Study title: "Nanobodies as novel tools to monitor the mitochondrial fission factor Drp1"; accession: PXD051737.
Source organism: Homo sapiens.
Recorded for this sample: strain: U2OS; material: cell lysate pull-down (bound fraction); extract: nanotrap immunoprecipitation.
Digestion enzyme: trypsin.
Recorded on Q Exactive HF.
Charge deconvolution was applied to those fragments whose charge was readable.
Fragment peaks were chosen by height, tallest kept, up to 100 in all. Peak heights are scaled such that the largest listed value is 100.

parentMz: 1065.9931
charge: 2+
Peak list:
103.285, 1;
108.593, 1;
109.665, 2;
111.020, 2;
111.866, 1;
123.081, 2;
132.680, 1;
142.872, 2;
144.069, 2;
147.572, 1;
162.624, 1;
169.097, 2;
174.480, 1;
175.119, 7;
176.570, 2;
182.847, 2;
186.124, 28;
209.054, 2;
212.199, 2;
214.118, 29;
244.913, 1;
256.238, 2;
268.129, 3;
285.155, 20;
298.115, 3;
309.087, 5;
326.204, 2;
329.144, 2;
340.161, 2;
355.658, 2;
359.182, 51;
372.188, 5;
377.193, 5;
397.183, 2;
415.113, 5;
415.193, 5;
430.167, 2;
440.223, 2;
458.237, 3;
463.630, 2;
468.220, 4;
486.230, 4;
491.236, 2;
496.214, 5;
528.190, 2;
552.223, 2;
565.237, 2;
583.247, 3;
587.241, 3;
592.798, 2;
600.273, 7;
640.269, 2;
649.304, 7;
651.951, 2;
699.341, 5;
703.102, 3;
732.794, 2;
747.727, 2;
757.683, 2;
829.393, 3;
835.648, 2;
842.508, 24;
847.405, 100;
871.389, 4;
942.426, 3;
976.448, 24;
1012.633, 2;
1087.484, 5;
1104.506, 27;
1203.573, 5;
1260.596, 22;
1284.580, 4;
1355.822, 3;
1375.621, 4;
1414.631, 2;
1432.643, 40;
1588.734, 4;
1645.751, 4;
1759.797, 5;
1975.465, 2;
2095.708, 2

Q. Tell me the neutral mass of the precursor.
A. Neutral mass = 2 × (m/z − 1.00728) = 2129.972 Da.

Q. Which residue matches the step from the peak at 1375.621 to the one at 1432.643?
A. Observed difference: 57.022. Matching residue: glycine (G). Residue mass: 57.021.

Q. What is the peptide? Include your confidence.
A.
#1 NVASGGGGVGDGVQEPTTGNW(ox)R, probability 90%

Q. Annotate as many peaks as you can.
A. y1 at 175.119; a2 at 186.124; b2 at 214.118; b3-NH3 at 268.129; b3 at 285.155; internal GVGD at 329.144; y2-H2O at 359.182; b4 at 372.188; y2 at 377.193; a6 at 458.237; b6-H2O at 468.220; b6 at 486.230; y3 at 491.236; b8-NH3 at 583.247; b8 at 600.273; y5 at 649.304; b9 at 699.341; y7-H2O at 829.393; y7 at 847.405; b11 at 871.389; y8 at 976.448; y9-NH3 at 1087.484; y9 at 1104.506; y10 at 1203.573; y11 at 1260.596; b15 at 1284.580; y12 at 1375.621; y13-H2O at 1414.631; y13 at 1432.643; y15 at 1588.734; y16 at 1645.751; y18 at 1759.797

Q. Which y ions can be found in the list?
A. y1, y2, y3, y5, y7, y8, y9, y10, y11, y12, y13, y15, y16 and y18.

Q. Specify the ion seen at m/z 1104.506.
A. Ion y9 is the peak at m/z 1104.506: the last 9 residues (QEPTTGNWR), charge 1+.

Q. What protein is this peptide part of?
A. Dynamin-1-like protein (DNM1L, O00429), residues 569 to 590.